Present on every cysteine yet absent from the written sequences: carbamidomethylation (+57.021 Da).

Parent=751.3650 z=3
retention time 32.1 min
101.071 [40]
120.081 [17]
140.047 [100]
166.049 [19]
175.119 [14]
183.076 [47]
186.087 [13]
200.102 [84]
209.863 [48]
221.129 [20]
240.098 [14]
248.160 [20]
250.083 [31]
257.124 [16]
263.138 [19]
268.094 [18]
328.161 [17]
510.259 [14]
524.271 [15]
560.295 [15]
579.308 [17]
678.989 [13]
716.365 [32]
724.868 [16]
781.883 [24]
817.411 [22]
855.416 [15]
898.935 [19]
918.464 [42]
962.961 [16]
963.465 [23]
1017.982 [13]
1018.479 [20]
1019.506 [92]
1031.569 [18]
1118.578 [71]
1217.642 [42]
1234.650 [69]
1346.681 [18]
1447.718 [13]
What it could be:
#1 AQQGASFDTEVVTTTHTTTTR - very high, 99%
PTMs: none
Source protein: Band 4.1-like protein 1 (LOC116288924, A0A6P8HGD4)
Termini: one end was not made by the enzyme
Residues whose order the peaks leave open: A1-Q2, G4-A5
Matched peaks:
101.071 [40] (Q immonium)
120.081 [17] (F immonium)
140.047 [100] (n/a)
166.049 [19] (n/a)
175.119 [14] (y1+)
183.076 [47] (b2-NH3+)
186.087 [13] (int(QG))
200.102 [84] (b2+)
209.863 [48] (n/a)
221.129 [20] (n/a)
240.098 [14] (n/a)
248.160 [20] (n/a)
250.083 [31] (n/a)
257.124 [16] (int(QQ))
263.138 [19] (n/a)
268.094 [18] (n/a)
328.161 [17] (b3+)
510.259 [14] (y9++)
524.271 [15] (n/a)
560.295 [15] (n/a)
579.308 [17] (y5+)
678.989 [13] (n/a)
716.365 [32] (y6+)
724.868 [16] (n/a)
781.883 [24] (y14++)
817.411 [22] (y7+)
855.416 [15] (y15++)
898.935 [19] (y16++)
918.464 [42] (y8+)
962.961 [16] (y18++)
963.465 [23] (y18++ 13C)
1017.982 [13] (y19-H2O++)
1018.479 [20] (y19-NH3++)
1019.506 [92] (y9+)
1031.569 [18] (n/a)
1118.578 [71] (y10+)
1217.642 [42] (y11+)
1234.650 [69] (n/a)
1346.681 [18] (y12+)
1447.718 [13] (y13+)

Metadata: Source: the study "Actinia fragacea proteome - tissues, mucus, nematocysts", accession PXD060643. The sample is from Actinia fragacea. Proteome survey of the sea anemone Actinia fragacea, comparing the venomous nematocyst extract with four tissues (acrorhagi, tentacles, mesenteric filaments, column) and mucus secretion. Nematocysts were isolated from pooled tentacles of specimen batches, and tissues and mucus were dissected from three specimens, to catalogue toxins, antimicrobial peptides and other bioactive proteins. The sample: extract: SDT buffer protein extract, trypsin digest. Digestion: trypsin. The instrument was Q Exactive HF.